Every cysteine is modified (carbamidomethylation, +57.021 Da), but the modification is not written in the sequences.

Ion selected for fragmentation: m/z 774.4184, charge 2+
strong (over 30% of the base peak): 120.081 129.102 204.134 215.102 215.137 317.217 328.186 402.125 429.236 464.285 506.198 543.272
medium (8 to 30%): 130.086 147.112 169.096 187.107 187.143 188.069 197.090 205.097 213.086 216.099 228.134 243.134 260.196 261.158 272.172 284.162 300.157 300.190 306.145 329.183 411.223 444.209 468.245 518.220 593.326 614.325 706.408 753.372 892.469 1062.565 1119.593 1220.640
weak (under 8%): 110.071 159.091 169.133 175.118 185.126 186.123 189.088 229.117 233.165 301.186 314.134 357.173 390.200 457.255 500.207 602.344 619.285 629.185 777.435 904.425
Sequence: [Acetyl]-SVISGGLDALEFIGK
Confidence in the match: secure
Other possibilities: none found
Mods: acetylation on the N-terminus; Elemental formula: C70H114N16O23; Bonds covered: 12 of 14; Protein: Protein FAM114A2 (FAM114A2, Q9NRY5); Residues: 168-182; Taxon: Homo sapiens; Observed mass: 1546.822 Da
Peaks accounted for: 204.134 [y2], 120.081 [imm F], 464.285 [y4], 429.236 [b4], 215.137 [int. LE-CO], 129.102 [y1-H2O], 317.217 [y3], 543.272 [b6], 1119.593 [y11], 468.245 [b5-H2O], 147.112 [y1], 411.223 [b4-H2O], 300.190 [y3-NH3], 593.326 [y5], 892.469 [y8], 187.107 [y2-NH3], 130.086 [y1-NH3], 243.134 [int. LE], 261.158 [int. FI], 706.408 [y6], 228.134 [int. GGL], 1062.565 [y10], 753.372 [b8-H2O], 185.126 [int. AL], 186.123 [y2-H2O], 229.117 [b2], 777.435 [y7], 390.200 [int. LEF], 233.165 [int. FI-CO], 357.173 [int. GLDA]

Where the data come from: This one is from Homo sapiens. Recorded for this sample: run type: fraction series; strain: HCCLM3; material: cells; health: hepatocellular carcinoma; method: Q Exactive, data-dependent LC-MS/MS. Precursor fragmentation: HCD.